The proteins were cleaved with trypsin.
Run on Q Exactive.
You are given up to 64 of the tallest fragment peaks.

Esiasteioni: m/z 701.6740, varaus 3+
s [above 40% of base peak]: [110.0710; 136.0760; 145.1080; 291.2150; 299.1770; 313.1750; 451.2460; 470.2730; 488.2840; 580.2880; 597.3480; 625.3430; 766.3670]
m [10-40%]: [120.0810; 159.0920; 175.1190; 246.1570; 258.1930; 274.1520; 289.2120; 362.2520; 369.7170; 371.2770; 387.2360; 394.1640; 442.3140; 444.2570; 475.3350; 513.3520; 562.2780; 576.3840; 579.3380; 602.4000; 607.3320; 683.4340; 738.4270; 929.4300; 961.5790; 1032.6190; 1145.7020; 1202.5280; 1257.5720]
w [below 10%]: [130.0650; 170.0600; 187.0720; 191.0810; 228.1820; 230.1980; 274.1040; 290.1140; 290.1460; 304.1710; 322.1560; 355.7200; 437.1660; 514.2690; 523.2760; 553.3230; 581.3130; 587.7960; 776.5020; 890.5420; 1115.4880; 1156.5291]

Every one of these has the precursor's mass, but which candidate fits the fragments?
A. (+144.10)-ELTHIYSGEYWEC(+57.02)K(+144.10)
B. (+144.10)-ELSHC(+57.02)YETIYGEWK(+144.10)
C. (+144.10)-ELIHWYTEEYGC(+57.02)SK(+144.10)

A - (+144.10)-ELTHIYSGEYWEC(+57.02)K(+144.10). How many b and y ions does each candidate match? 16 for A, 3 for B and 3 for C.

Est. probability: 0.99
Annotated peaks:
110.0710: H immonium
136.0760: Y immonium
145.1080: cleaved tag
159.0920: W immonium
187.0720: int. GE
246.1570: a1
274.1040: int. SGE
274.1520: b1
291.2150: y1
304.1710: b4-H2O++
313.1750: b4++
369.7170: b5++
387.2360: b2
437.1660: int. YSGE
451.2460: y2
470.2730: b3-H2O
488.2840: b3
514.2690: b8-H2O++
523.2760: b8++
562.2780: y3-H2O
580.2880: y3
587.7960: b9++
597.3480: a4
607.3320: b4-H2O
625.3430: b4
738.4270: b5
766.3670: y4
929.4300: y5
1115.4880: y7
1202.5280: y8